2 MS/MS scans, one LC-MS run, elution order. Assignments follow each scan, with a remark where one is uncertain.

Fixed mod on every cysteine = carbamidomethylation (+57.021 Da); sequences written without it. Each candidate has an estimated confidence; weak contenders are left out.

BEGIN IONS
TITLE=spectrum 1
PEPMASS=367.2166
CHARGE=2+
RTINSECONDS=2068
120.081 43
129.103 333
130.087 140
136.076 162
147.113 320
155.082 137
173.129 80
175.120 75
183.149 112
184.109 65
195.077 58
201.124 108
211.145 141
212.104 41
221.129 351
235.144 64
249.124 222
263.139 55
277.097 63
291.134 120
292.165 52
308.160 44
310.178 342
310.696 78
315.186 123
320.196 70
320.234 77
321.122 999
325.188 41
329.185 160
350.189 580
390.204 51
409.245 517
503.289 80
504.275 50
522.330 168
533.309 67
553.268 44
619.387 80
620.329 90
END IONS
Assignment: not identified

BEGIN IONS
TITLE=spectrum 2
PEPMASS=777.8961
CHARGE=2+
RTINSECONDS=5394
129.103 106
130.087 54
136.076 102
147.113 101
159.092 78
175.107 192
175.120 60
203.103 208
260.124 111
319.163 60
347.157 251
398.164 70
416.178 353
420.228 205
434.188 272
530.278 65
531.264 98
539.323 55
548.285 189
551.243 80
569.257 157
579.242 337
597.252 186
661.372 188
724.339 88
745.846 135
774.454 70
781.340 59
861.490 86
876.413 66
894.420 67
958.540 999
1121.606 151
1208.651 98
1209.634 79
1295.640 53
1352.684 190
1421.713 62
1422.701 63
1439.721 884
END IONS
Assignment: TGTSSVPQIFFNEK [55%] / TTGSSVPQIFFNEK [20%] / other [25%]
Annotated peaks under the best match:
147.113,y1 +K
1121.606,y9
260.124,b3 +TGT
347.157,b4 +S
434.188,b5 +S
129.103,y1-H2O
130.087,y1-NH3
416.178,b5-H2O
319.163,a4

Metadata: The biological material was derived from Rosa x damascena. Proteins lysed in SDS buffer by boiling, quantified by BCA, 20 µg separated by 12% SDS-PAGE, gel sliced into molecular-weight fractions, reduced, alkylated, in-gel trypsin digested, peptides extracted; LC-MS/MS on Q Exactive. Conditions of this sample: material: stem cell-derived exosome; extract: SDS-PAGE in-gel tryptic digest. Digestion of the proteins employed trypsin. Run on Q Exactive.